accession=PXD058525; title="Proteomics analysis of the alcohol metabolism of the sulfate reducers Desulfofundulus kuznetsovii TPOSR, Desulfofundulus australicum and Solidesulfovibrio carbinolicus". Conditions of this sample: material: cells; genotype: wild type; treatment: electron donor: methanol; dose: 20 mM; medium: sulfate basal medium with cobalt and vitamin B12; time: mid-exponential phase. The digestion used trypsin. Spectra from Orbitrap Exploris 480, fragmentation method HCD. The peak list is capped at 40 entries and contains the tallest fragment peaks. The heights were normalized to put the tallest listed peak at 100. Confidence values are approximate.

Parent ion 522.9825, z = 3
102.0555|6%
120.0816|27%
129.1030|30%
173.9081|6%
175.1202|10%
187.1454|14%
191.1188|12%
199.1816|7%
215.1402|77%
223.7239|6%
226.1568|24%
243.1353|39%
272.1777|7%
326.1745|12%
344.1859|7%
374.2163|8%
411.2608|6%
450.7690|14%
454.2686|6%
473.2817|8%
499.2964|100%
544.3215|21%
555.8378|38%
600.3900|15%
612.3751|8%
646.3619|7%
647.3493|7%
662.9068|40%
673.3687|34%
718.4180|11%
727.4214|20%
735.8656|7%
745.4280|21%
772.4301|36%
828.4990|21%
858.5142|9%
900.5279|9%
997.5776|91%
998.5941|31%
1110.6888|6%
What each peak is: 499.2964: y9^2, 997.5776: y9, 215.1402: a2, 662.9068: y12^2, 243.1353: b2, 555.8378: y10^2, 772.4301: y7, 673.3687: y6, 226.1568: PK internal, 544.3215: y5, 727.4214: y13^2, 450.7690: y8^2, 326.1745: b3-H2O, 718.4180: y13-H2O^2, 175.1202: y1, 900.5279: y8, 473.2817: y4, 374.2163: y3, 612.3751: y11^2, 344.1859: b3, 454.2686: PKVE internal, 102.0555: imm. E
Top candidate: IETLLPKVEAVAQR (99%)
Mods: none
Formula: C70H123N19O21
Monoisotopic mass: 1565.9141 Da
Intensity explained: 72%
Neutral mass: 1565.926 Da
Termini: one end was not made by the enzyme
Order not fixed by the main ion series: A12-Q13